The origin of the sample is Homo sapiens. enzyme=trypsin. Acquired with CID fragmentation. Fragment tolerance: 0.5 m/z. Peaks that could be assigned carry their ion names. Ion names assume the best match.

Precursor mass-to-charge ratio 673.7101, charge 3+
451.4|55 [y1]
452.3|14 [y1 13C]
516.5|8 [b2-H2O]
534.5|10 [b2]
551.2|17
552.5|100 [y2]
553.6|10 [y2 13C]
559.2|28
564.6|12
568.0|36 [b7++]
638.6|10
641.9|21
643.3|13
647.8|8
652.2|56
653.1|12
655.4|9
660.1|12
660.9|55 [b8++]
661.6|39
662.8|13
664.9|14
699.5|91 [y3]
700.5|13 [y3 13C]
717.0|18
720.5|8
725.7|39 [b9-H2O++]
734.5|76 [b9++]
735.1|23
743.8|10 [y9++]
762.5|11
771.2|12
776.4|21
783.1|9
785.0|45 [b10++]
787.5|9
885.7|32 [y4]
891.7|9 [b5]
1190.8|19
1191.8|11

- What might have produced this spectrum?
    TK[TMTpro]EEVNEWFTK[TMTpro] (prob. 0.99)

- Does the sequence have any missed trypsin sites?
  The chain stayed uncut after K2, which makes 1.

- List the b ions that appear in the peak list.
  b2, b5, b7, b8, b9 and b10.

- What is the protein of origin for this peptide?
  mRNA turnover protein 4 homolog (MRTO4, Q9UKD2), residues 108 to 118.

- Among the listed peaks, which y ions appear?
  y1, y2, y3, y4 and y9.